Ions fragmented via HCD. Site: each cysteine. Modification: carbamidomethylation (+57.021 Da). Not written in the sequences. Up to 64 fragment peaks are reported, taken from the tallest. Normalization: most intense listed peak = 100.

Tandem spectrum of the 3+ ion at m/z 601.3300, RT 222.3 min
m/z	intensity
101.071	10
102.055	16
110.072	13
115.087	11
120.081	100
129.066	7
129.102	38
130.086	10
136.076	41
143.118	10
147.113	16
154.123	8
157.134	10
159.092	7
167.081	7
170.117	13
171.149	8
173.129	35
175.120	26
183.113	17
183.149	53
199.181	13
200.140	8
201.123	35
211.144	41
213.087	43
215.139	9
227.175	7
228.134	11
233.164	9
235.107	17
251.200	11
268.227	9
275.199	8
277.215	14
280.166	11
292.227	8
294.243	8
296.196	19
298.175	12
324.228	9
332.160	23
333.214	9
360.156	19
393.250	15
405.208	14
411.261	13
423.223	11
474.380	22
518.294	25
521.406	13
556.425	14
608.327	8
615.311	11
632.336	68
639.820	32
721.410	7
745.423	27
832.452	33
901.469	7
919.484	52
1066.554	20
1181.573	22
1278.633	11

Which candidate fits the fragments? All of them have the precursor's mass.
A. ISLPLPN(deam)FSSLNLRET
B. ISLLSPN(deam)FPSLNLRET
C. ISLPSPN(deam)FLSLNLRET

Answer: A (ISLPLPN(deam)FSSLNLRET). Matched b and y ions: 12 for A, 6 for B and 7 for C.

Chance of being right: 0.99
Explained peaks: [(102.06, "y1-H2O"), (120.08, "F immonium"), (173.13, "a2"), (183.11, "b2-H2O"), (183.15, "internal LP-CO"), (200.14, "internal LN-CO"), (201.12, "b2"), (211.14, "internal LP"), (213.09, "internal PN(deam)"), (228.13, "internal LN"), (235.11, "internal FS"), (280.17, "internal SLP-H2O"), (296.20, "b3-H2O"), (298.18, "internal SLP"), (324.23, "internal LPL"), (360.16, "internal PN(deam)F"), (393.25, "b4-H2O"), (405.21, "y3"), (411.26, "b4"), (423.22, "internal PLPN(deam)"), (518.29, "y4"), (615.31, "y5-NH3"), (632.34, "y5"), (639.82, "y11 2+"), (745.42, "y6"), (832.45, "y7"), (901.47, "y8-H2O"), (919.48, "y8"), (1066.55, "y9"), (1181.57, "y10"), (1278.63, "y11")]